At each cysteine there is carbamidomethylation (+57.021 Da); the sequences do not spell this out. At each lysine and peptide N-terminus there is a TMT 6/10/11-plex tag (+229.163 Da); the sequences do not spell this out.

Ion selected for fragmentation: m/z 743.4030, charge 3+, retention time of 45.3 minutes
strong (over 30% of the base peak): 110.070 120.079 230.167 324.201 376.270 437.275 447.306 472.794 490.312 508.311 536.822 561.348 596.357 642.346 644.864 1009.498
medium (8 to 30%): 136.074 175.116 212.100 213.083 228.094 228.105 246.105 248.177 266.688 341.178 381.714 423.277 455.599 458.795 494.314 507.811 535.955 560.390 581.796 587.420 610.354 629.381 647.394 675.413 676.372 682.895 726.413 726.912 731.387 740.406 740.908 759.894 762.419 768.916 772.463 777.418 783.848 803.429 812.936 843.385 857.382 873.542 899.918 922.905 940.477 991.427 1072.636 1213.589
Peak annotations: b7(2+) at 536.822 | cleaved tag at 230.167 | y1 at 376.270 | y7 at 1009.498 | b6(2+) at 508.311 | b9(2+) at 644.864 | b5(2+) at 472.794 | b4(2+) at 437.275 | immonium F at 120.079 | y3 at 561.348 | y2 at 490.312 | y5 at 777.418 | y4 at 676.372 | immonium Y at 136.074 | b1 at 587.420 | y6 at 940.477 | b7 at 1072.636 | b8(2+) at 610.354 | b4 at 873.542 | y9 at 1213.589
Potential peptides: {"KTGQAAGFS(-18.01)YTDANK": "90%"}
Mass error: -15.0 ppm; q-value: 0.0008; Neutral mass: 2227.187 Da; Order not shown by the fragments: T2-Q4

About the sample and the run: The material is from Mus musculus. Digestion: trypsin. Spectra were recorded on Orbitrap Exploris 240 using HCD fragmentation.